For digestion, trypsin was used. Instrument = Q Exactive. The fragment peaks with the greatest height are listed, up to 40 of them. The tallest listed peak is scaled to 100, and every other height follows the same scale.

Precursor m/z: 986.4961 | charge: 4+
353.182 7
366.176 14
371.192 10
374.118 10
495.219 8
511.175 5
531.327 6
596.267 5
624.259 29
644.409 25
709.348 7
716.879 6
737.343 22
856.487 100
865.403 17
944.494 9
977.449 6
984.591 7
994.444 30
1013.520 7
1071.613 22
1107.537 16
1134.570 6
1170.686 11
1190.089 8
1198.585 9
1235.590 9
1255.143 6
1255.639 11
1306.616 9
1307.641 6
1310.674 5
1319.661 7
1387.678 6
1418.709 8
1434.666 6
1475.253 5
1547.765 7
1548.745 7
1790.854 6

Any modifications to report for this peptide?
Yes. Present: oxidation on M22.

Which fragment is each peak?
y5 = 531.327; y6 = 644.409; y8 = 856.487; y9 = 984.591; y10 = 1071.613; y11 = 1170.686; y13^2+ = 716.879; y17^2+ = 944.494; y20^2+ = 1134.570; y22^2+ = 1255.143; y25^2+ = 1418.709; y26^2+ = 1475.253; b3 = 366.176; b4 = 495.219; b5 = 624.259; b6 = 737.343; b7 = 865.403; b8 = 994.444; b9 = 1107.537; b10 = 1235.590; b11 = 1306.616; b12 = 1434.666; b13 = 1547.765; b15 = 1790.854; b20^2+ = 1198.585; y23-17^2+ = 1310.674; b20-17^2+ = 1190.089; a5 = 596.267; a6 = 709.348; int. EIQ-18 = 353.182; int. EIQ = 371.192; int. DEE = 374.118; int. HDEE = 511.175; y22^2+ isotope = 1255.639

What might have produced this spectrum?
LHDEEIQELQAQIQDQHVQIDM(+15.99)DVSKPDLTAALR (very strong, 99%)